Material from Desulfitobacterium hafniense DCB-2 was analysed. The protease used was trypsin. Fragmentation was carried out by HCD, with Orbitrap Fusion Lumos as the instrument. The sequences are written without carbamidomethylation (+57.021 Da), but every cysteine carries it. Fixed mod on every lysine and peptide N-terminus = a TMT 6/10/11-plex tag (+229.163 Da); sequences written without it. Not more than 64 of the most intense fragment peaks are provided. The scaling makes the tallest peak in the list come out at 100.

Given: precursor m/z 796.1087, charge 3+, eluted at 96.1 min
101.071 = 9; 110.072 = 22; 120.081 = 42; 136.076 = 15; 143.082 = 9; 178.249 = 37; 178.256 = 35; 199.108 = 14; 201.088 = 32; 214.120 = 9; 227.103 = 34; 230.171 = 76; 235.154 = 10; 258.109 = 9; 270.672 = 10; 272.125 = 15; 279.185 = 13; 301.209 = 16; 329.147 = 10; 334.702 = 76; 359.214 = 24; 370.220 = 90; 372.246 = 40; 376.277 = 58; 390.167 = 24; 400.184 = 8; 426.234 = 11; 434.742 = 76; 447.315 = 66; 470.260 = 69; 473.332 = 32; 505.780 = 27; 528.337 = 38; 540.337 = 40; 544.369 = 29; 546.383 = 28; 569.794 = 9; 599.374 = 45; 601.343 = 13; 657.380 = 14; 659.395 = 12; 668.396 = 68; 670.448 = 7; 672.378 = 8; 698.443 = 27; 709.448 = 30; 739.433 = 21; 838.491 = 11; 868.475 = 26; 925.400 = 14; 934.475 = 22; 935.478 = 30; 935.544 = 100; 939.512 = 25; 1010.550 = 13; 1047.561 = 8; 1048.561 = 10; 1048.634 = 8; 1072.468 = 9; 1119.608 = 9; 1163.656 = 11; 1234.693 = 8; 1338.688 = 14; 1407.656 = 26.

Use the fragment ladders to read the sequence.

The precursor sits at m/z 796.1087 with charge 3+, so the neutral mass is 2385.304 Da.

Reading from the C-terminal end, the y series starts at water plus a proton (19.018):
y1 376.277: +357.259 = K(+229.16)
y2 447.315: +71.038 = A
y3 546.383: +99.068 = V
y4 709.448: +163.065 = Y
y5 838.491: +129.043 = E
y6 935.544: +97.053 = P
y7 1048.634: +113.090 = L/I
y8 1163.656: +115.022 = D
y9 1234.693: +71.037 = A
MH+ minus the last y ion: 1151.62 = a gap, left open

b series (read from the N-terminus; start 1.007, a proton):
b1 301.209: +300.202 = A with the terminal +229.16
b2 372.246: +71.037 = A
b4 540.337: +168.091 = a gap that fits A + P (order open)
b5 668.396: +128.059 = Q
b6 739.433: +71.037 = A
b7 868.475: +129.042 = E
b8 939.512: +71.037 = A
b9 1010.550: +71.038 = A
b? 1338.688: +328.138 = a gap, left open

Joining the ladders at b 1010.550 and y 1234.693: 142.08 = perhaps A + A

Reading, N- to C-terminus: AA[gap 168.091]QAEAA[gap 142.08]ADLPEYVAK (unresolved stretches are given as masses). I and L are not distinguished.

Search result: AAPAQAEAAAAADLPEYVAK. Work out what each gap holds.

PA weighs 168.090, for the gap of 168.091.
AA weighs 142.074, for the gap of 142.08.
Peptide mass: 2385.295 Da (calculated).

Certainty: very high
Peak labels:
y1	376.28
y2	447.32
y3	546.38
y4	709.45
y5	838.49
y6	935.54
y7	1048.63
y8	1163.66
y9	1234.69
b1	301.21
b2	372.25
b4	540.34
b5	668.40
b6	739.43
b7	868.48
b8	939.51
b9	1010.55
b13	1338.69
AAA internal	214.12
AAD internal	258.11
AEA internal	272.13
QAE internal	329.15
PEY internal	390.17
AQAE internal	400.18
imm. Q	101.07
imm. Y	136.08
intact tag	230.17